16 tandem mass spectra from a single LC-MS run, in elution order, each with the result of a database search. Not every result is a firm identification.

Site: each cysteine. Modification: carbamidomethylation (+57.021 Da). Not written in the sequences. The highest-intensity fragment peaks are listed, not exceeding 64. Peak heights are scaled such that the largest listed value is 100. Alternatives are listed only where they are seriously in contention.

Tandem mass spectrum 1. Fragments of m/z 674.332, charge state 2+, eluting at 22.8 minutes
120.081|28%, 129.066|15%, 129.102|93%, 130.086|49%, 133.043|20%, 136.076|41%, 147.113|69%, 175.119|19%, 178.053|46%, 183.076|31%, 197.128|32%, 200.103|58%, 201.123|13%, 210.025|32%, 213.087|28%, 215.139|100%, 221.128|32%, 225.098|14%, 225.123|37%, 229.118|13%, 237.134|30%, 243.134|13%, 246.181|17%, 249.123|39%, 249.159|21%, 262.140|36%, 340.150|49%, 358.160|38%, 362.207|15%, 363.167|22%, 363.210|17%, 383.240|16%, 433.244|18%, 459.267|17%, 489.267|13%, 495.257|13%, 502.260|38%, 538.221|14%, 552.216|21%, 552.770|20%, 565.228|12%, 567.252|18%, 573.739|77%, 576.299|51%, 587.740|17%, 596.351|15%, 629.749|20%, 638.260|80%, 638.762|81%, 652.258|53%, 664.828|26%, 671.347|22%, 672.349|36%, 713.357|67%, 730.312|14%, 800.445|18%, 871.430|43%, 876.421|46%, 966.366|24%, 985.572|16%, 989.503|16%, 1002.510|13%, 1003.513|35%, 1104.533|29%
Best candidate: ELDLYHSNLDK picked at isotope +1 - confident
Formula: C59H91N15O21
Measured neutral mass: 1346.649 Da (M+1 peak)
Ions assigned:
129.10,y1-H2O
130.09,y1-NH3
136.08,immonium Y
147.11,y1
215.14,a2
225.12,b2-H2O
243.13,b2
262.14,y2
340.15,b3-H2O
358.16,b3
489.27,y4
495.26,y8^2
552.77,y9^2
576.30,y5
664.83,p-H2O^2
713.36,y6
876.42,y7
989.50,y8
1104.53,y9

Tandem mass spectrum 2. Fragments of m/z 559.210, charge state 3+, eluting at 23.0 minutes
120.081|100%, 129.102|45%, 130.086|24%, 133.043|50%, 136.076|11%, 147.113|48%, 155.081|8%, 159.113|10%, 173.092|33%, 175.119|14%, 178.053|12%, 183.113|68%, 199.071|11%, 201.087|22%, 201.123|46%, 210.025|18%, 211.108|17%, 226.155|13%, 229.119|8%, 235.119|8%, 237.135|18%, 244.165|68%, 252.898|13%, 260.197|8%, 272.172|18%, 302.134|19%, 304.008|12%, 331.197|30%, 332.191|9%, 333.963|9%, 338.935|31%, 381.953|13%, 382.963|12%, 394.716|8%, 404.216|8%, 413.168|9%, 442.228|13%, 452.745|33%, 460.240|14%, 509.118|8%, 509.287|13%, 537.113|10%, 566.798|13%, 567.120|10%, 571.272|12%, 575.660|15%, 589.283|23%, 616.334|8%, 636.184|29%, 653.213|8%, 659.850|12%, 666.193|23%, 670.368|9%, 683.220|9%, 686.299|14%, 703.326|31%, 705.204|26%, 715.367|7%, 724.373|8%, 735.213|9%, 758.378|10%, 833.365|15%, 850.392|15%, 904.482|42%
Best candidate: AESPEVCFNEESPK, carrying an iron(III) ion in place of three protons (+52.911 Da) at an undetermined site - probable
Measured neutral mass: 1674.608 Da
Ions assigned:
120.08,immonium F
129.10,y1-H2O
130.09,y1-NH3
133.04,immonium C(cam)
147.11,y1
226.16,y2-H2O
244.17,y2
331.20,y3
442.23,y4-H2O
460.24,y4
567.12,b5
571.27,y5-H2O
589.28,y5
666.19,b6
686.30,y6-NH3
703.33,y6
833.37,y7-NH3
850.39,y7

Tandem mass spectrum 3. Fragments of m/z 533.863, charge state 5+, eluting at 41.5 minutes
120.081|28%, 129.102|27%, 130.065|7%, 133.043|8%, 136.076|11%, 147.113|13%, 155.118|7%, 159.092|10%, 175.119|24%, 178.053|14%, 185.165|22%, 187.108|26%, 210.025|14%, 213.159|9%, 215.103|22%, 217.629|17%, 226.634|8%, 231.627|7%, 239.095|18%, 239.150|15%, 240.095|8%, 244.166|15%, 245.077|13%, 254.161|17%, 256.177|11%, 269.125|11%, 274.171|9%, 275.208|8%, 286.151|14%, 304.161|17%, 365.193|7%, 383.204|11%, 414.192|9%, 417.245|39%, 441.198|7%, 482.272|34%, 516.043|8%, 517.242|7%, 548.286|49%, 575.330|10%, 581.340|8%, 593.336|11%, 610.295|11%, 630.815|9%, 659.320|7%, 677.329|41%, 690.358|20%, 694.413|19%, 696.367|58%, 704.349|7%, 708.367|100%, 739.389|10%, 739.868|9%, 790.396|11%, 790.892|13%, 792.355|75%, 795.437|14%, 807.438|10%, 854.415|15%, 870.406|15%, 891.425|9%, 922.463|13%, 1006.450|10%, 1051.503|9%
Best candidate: VRPEVDVMCTAFHDNEETFLKK - confident
Formula: C116H181N31O37S2
Measured neutral mass: 2664.279 Da
Termini: one end was not made by the enzyme
Ions assigned:
120.08,b2-NH3^2
129.10,y1-H2O
133.04,immonium C(cam)
147.11,y1
239.15,b2-NH3
256.18,b2
275.21,y2
365.19,int RPE-H2O
383.20,int RPE
441.20,int PEVD
482.27,b4
581.34,b5
630.82,y10^2
696.37,b6
704.35,y11^2
739.87,y12^2
790.40,y13^2
790.89,y13^2 13C
795.44,b7
870.41,y14^2

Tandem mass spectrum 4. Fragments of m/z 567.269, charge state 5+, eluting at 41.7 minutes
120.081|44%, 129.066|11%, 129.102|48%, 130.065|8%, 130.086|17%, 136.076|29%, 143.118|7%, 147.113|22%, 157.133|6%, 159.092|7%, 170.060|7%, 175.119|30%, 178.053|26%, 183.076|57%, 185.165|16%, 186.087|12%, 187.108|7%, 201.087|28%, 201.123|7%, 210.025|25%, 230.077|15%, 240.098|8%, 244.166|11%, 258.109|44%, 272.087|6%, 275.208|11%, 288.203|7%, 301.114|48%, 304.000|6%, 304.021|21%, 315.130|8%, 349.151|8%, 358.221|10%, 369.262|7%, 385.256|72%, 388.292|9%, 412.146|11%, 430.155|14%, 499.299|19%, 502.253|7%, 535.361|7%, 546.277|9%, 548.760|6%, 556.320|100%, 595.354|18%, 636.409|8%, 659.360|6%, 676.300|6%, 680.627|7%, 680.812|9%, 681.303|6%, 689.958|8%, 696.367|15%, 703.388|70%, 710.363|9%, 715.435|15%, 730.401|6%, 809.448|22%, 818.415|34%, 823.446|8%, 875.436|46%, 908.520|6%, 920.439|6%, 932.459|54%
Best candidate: LVRPEVDVM[Oxidation]CTAFHDNEETFLKK with a potassium ion in place of a proton (+37.956 Da); the site is not settled - probable
Measured neutral mass: 2831.309 Da
Ions assigned:
120.08,immonium F
129.10,y1-H2O
130.09,y1-NH3
147.11,y1
185.17,a2
275.21,y2
369.26,b3
388.29,y3
535.36,y4
595.35,b5
636.41,y5
689.96,b17^3
809.45,b7
908.52,b8
932.46,y7

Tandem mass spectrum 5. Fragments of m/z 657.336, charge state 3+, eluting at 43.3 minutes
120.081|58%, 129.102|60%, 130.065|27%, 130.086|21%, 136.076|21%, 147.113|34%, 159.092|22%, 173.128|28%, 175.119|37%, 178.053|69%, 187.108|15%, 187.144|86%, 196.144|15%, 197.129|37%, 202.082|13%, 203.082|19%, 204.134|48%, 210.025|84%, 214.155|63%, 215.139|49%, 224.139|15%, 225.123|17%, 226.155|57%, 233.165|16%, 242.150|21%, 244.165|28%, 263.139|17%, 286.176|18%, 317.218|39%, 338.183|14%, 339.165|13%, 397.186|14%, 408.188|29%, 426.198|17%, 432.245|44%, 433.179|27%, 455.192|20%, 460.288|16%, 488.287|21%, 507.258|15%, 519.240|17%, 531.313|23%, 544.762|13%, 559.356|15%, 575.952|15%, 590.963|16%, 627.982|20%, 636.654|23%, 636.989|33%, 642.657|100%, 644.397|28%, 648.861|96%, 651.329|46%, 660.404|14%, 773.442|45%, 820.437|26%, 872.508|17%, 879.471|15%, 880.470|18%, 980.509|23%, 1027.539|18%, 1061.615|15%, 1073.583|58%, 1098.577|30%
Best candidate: SLHTLFGDKLCTVATLR plus a potassium ion in place of a proton (+37.956 Da), site not determined - likely
Measured neutral mass: 1968.986 Da
Ions assigned:
120.08,immonium F
173.13,a2
175.12,y1
338.18,b3
455.19,b8^2
460.29,y4
519.24,b9^2
531.31,y9^2
559.36,y5
651.33,p-H2O^3
660.40,y6
820.44,y7
1061.62,y9

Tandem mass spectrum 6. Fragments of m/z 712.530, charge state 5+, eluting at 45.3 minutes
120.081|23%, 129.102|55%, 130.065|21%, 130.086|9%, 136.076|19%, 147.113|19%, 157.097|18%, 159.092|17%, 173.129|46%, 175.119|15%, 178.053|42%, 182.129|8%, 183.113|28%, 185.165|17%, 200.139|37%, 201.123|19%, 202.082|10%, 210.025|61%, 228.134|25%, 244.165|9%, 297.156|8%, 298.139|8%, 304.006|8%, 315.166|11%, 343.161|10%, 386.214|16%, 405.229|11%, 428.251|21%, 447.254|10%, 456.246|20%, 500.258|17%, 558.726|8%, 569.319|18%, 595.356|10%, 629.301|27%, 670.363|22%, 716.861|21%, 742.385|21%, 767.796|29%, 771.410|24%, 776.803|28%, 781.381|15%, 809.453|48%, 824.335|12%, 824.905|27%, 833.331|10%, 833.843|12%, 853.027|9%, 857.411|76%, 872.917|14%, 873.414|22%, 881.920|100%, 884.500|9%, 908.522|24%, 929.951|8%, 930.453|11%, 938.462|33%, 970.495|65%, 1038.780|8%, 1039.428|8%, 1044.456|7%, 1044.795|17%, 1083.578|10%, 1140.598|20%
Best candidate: KEDEHSSTSDYSLICWHHICSVLTTSGHLR picked at isotope +3 - possible
Measured neutral mass: 3557.614 Da (M+3 peak)
Ions assigned:
136.08,immonium Y
159.09,immonium W
175.12,y1
386.21,y7^2
558.73,b10^2
569.32,y5
670.36,y6
771.41,y7
884.50,y8
1044.46,b27^3
1044.80,b27^3 13C

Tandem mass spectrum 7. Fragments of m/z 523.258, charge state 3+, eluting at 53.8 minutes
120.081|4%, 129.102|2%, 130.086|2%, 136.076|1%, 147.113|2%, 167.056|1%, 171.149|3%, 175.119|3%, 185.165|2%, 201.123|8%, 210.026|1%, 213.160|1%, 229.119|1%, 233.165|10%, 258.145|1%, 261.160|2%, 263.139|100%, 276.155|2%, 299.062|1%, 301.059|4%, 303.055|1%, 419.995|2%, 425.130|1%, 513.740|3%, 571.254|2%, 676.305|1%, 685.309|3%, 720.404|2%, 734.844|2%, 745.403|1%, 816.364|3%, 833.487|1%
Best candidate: VVLDDKDYFLFR and a potassium ion in place of a proton (+37.956 Da), position not fixed by the fragments - possible
Measured neutral mass: 1566.752 Da
Ions assigned:
120.08,immonium F
136.08,immonium Y
171.15,a2
175.12,y1
513.74,y7^2
571.25,y8^2
676.31,y10-H2O^2
685.31,y10^2
734.84,y11^2
745.40,y5

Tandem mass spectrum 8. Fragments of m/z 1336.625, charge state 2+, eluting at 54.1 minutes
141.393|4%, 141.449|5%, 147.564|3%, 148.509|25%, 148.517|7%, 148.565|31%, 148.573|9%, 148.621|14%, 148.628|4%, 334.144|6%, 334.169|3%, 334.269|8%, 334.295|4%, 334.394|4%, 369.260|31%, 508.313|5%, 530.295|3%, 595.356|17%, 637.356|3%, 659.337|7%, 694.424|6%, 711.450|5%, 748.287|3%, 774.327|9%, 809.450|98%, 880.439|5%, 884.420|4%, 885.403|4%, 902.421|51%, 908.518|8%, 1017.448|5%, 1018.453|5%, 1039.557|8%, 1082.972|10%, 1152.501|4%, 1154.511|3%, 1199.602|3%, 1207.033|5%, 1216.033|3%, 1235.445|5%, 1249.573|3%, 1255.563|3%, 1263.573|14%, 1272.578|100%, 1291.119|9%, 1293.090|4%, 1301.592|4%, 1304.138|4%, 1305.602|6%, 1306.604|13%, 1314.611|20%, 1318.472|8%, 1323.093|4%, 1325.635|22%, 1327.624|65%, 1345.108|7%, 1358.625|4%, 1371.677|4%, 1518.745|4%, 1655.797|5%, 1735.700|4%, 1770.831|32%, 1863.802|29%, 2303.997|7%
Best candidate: LVRPEVDVMCTAFHDNEETFLK, carrying a sodium ion in place of a proton (+21.982 Da) at an undetermined site - probable
Measured neutral mass: 2671.235 Da
Ions assigned:
369.26,b3
508.31,y4
595.36,b5
659.34,y5
694.42,b6
809.45,b7
884.42,y7-H2O
885.40,y7-NH3
902.42,y7
908.52,b8
1017.45,y8
1018.45,y8 13C
1039.56,b9
1082.97,b18^2
1152.50,y19^2
1154.51,y9
1207.03,b20^2
1263.57,b21^2
1327.62,p-H2O^2
1371.68,b12
1518.75,b13
1655.80,b14
1770.83,b15
1863.80,y15
2304.00,y19

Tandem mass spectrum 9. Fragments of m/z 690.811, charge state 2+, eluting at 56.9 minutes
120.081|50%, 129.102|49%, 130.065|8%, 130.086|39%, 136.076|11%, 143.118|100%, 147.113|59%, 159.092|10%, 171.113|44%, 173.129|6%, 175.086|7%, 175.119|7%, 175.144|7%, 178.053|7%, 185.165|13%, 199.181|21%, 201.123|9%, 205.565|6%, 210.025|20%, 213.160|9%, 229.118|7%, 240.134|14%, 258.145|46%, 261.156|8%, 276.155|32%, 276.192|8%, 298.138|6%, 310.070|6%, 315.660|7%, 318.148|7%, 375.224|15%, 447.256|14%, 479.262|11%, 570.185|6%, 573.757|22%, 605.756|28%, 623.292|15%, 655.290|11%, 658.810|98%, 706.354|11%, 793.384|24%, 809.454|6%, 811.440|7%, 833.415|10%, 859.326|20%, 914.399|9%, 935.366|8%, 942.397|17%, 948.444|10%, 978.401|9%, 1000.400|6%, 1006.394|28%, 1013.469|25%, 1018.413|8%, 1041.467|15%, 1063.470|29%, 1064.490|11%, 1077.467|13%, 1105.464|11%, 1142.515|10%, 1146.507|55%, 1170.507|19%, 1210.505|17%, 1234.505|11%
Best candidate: AVM[Oxidation]DDFAAFVEK + a sodium ion in place of a proton (+21.982 Da) (site open) - probable
Measured neutral mass: 1379.607 Da
Ions assigned:
120.08,immonium F
129.10,y1-H2O
130.09,y1-NH3
143.12,a2
147.11,y1
171.11,b2
201.12,int VE-CO
229.12,int VE
258.15,y2-H2O
276.16,y2
318.15,b3
375.22,y3
570.19,b5
573.76,y10-CH4SO^2
605.76,y10^2
623.29,y11-CH4SO^2
655.29,y11^2
658.81,p-CH4SO^2
811.44,y7
859.33,b8
942.40,b9-CH4SO
978.40,a9
1006.39,b9
1041.47,b10-CH4SO
1063.47,y9
1077.47,a10
1105.46,b10
1146.51,y10-CH4SO
1170.51,b11-CH4SO
1210.51,y10
1234.51,b11

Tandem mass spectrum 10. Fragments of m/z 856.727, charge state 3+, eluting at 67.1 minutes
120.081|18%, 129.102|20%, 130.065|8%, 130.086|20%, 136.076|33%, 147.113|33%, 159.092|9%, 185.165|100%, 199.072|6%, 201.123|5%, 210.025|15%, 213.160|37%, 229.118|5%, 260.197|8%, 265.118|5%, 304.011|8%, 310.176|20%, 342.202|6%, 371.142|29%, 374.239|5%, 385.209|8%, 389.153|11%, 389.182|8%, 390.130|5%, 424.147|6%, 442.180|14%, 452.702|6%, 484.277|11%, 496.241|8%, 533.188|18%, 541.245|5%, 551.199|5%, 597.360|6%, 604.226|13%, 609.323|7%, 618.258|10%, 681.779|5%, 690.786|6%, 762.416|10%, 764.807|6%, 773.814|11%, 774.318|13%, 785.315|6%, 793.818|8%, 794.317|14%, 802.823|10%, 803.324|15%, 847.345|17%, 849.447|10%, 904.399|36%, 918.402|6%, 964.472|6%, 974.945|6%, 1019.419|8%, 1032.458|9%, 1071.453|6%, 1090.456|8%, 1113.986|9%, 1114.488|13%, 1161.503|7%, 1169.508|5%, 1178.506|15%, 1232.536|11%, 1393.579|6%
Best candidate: LVEYDIDEVVYDEDSPYQNIK + a sodium ion in place of a proton (+21.982 Da) (site open) - probable
Measured neutral mass: 2567.159 Da
Ions assigned:
129.10,y1-H2O
130.09,y1-NH3
136.08,immonium Y
147.11,y1
185.17,a2
213.16,b2
260.20,y2
342.20,b3
374.24,y3
389.18,int PYQ
762.42,y6
849.45,y7
918.40,y15^2
964.47,y8
974.95,y16^2
1032.46,y17^2
1113.99,y18^2
1114.49,y18^2 13C
1169.51,y19-H2O^2
1178.51,y19^2
1393.58,y11

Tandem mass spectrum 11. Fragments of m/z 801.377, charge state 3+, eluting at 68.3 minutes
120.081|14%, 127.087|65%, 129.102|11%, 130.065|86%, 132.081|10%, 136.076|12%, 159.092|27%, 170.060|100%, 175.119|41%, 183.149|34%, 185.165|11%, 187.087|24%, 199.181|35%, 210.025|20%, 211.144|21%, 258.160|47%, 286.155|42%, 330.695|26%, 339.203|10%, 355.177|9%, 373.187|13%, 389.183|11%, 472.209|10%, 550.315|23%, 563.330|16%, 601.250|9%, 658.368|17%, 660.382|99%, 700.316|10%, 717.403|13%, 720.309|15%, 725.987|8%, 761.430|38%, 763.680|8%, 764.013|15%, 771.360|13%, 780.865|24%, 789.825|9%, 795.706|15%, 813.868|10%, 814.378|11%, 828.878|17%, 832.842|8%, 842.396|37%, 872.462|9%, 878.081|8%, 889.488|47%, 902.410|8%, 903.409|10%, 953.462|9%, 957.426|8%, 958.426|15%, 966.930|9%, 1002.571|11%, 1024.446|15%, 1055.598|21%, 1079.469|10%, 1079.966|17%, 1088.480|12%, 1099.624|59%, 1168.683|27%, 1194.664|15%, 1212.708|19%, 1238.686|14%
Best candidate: no confident match
Measured neutral mass: 2401.109 Da

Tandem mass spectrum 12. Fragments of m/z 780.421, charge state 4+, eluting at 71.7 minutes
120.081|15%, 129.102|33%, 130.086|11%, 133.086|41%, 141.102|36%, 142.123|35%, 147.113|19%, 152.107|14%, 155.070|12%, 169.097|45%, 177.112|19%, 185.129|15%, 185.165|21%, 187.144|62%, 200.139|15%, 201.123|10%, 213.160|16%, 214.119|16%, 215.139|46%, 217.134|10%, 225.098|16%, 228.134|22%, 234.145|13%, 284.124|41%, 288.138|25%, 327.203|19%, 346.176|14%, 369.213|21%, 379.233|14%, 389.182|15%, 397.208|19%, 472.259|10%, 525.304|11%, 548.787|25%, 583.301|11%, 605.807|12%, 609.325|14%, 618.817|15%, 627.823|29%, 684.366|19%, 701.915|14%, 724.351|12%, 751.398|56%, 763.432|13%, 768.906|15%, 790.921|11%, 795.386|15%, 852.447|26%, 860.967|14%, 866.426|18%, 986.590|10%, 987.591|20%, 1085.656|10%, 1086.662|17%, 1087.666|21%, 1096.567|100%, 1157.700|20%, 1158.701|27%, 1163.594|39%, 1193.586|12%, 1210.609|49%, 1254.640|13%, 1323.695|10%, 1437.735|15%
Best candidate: LTPAPLKDEMTSLALVNINPFTPESYKK picked at isotope +1 - probable
Formula: C142H229N33O43S
Measured neutral mass: 3117.655 Da (M+1 peak)
Ions assigned:
120.08,immonium F
129.10,y1-H2O
130.09,y1-NH3
147.11,y1
187.14,a2
215.14,b2
327.20,int LVN
346.18,int PFT
379.23,int PAPL
525.30,y4
548.79,b10^2
605.81,y10^2
751.40,y6
768.91,y13^2
852.45,y7
860.97,y15^2
1096.57,b10
1193.59,y10-NH3
1210.61,y10
1254.64,y22-NH3^2
1323.70,y11
1437.74,y12

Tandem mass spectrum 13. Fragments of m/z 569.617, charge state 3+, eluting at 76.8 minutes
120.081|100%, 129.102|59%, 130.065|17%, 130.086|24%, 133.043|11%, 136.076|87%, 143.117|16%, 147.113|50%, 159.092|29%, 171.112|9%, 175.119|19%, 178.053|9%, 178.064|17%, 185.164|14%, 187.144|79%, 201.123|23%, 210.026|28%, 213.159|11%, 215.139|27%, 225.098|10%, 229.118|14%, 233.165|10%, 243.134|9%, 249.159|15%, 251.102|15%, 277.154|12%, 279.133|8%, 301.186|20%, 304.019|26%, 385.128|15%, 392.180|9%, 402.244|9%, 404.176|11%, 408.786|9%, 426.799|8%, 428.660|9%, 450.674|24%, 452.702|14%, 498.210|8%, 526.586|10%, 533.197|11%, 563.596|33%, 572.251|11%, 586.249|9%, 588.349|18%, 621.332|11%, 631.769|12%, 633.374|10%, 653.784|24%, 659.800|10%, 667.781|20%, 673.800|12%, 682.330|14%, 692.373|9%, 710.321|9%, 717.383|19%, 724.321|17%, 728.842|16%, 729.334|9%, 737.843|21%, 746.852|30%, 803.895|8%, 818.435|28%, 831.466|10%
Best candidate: not identified
Measured neutral mass: 1705.829 Da

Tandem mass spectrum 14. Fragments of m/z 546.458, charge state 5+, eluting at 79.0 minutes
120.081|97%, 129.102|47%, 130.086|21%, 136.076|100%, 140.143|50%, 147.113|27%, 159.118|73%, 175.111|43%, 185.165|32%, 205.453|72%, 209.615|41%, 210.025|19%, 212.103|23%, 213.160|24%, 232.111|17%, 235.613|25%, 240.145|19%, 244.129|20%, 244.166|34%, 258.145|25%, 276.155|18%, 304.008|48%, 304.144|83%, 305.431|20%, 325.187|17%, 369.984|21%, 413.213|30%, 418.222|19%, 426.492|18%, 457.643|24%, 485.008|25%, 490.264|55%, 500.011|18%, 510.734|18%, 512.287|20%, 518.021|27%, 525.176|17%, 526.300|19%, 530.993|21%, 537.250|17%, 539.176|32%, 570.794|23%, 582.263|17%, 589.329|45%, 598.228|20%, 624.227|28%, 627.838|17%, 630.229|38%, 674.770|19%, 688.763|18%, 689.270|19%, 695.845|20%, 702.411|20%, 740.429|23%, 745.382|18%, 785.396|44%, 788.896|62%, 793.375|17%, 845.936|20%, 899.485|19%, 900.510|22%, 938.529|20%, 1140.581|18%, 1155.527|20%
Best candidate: RM[Oxidation]PCAEDYLSVVLNQLCVLHEK and a calcium ion in place of two protons (+37.947 Da), position not fixed by the fragments - possible
Measured neutral mass: 2727.254 Da
Ions assigned:
129.10,y1-H2O
130.09,y1-NH3
136.08,immonium Y
147.11,y1
240.15,b2-CH4SO
258.15,y2-H2O
276.16,y2
304.14,b2
413.21,y3
457.64,b7^2
526.30,y4
539.18,b8^2
570.79,y9^2
630.23,b10-H2O^2
688.76,b11^2
689.27,b11^2 13C
785.40,y6
899.49,y15-NH3^2
1140.58,y9
1155.53,y19-H2O^2

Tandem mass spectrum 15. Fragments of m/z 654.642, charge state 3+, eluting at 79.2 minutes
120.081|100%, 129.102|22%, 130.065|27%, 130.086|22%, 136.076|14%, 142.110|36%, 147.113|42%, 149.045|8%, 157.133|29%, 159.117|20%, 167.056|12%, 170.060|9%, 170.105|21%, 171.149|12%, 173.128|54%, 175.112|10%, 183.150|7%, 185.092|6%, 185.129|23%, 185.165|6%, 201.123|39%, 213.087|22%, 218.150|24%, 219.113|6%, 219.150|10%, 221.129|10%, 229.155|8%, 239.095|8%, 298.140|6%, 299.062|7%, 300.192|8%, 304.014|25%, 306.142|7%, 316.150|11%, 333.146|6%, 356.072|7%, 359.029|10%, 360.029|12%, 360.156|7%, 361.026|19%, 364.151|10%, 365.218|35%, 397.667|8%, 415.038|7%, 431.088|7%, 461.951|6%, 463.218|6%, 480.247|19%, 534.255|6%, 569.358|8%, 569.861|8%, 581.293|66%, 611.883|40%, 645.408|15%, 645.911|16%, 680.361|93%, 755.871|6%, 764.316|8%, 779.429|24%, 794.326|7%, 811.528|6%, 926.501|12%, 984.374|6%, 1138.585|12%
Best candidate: SLVASLAEPDFVVTDFAK + an iron(III) ion in place of three protons (+52.911 Da) (site open) - probable
Measured neutral mass: 1960.904 Da
Ions assigned:
120.08,immonium F
129.10,y1-H2O
130.09,y1-NH3
147.11,y1
157.13,int LA-CO
173.13,a2
185.09,int PD-CO
185.13,int LA
201.12,b2
213.09,int PD
218.15,y2
219.11,int FA
298.14,int VTD-H2O
300.19,b3
316.15,int VTD
360.16,int PDF
364.15,int TDF
365.22,y3
463.22,y4-NH3
480.25,y4
581.29,y5
680.36,y6
779.43,y7
926.50,y8
1138.59,y10

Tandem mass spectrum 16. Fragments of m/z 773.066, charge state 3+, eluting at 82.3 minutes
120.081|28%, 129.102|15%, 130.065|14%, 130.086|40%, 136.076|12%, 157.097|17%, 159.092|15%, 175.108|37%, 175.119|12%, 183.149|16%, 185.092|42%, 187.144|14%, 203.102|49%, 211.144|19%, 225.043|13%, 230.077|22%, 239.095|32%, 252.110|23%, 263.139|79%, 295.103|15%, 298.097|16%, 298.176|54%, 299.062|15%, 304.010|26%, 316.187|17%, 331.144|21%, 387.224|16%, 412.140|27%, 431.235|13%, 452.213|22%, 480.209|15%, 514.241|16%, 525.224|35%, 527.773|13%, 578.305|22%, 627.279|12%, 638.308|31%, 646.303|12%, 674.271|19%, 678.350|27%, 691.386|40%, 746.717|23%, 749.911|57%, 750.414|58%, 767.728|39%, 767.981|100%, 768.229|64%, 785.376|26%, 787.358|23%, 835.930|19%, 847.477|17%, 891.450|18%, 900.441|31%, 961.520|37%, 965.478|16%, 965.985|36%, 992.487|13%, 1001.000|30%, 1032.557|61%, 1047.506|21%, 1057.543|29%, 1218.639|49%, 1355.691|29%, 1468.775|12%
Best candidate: TTLAMQAMLHWANGVLFQQR picked at isotope +1 - confident
Formula: C103H162N30O27S2
Measured neutral mass: 2316.176 Da (M+1 peak)
Ions assigned:
120.08,immonium F
159.09,immonium W
175.11,a2
175.12,y1
185.09,b2-H2O
203.10,b2
298.18,b3-H2O
316.19,b3
331.14,int AMQ
387.22,b4
431.24,y3
578.31,y4
678.35,y11^2
691.39,y5
835.93,y14^2
847.48,y7
891.45,y15-NH3^2
961.52,y8
965.48,y16^2
965.99,y16^2 13C
992.49,y17-NH3^2
1001.00,y17^2
1032.56,y9
1057.54,y18^2
1218.64,y10
1355.69,y11
1468.78,y12

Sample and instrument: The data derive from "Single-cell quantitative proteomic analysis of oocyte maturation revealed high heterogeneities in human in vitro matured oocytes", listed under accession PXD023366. The sample derives from Homo sapiens. Proteins were cut into peptides with trypsin. Data were collected with HCD fragmentation on Q Exactive HF.